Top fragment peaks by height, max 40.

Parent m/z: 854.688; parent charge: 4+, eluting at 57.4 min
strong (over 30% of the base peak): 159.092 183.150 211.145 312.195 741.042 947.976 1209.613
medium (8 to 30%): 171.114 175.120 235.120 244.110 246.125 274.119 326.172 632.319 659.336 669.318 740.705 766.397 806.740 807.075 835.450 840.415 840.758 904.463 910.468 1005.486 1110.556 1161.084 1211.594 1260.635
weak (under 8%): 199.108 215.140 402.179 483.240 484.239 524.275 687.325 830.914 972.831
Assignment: VASWGWPLTPTPLDPHEPERPFFEGHFLR
Certainty: strong, 90%
Modified residues: none
Explained intensity: 88%
Cleavages seen: 11 of 28
Species: Homo sapiens
Neutral mass: 3414.723 Da
Peak identities: y1 = 175.120 | y12²⁺ = 766.397 | y13²⁺ = 830.914 | y15²⁺ = 947.976 | y15³⁺ = 632.319 | y16²⁺ = 1005.486 | y18²⁺ = 1110.556 | y18³⁺ = 740.705 | y19²⁺ = 1161.084 | y20²⁺ = 1209.613 | y20³⁺ = 806.740 | y21³⁺ = 840.415 | y23³⁺ = 910.468 | b2 = 171.114 | b6 = 687.325 | b5-H2O = 483.240 | b6-H2O = 669.318 | a6 = 659.336 | int. PL-CO = 183.150 | int. TP = 199.108 | int. PL = 211.145 | int. LT = 215.140 | int. PH = 235.120 | int. WG = 244.110 | int. SW-CO = 246.125 | int. SW = 274.119 | int. PLT = 312.195 | int. PLD = 326.172 | int. ASWG = 402.179 | int. PTPLD = 524.275 | imm(W) = 159.092 | y18³⁺ M+1 = 741.042 | y20³⁺ M+1 = 807.075

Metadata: The origin of the sample is Homo sapiens. Protein digestion was performed with trypsin. Method used for fragmentation: HCD.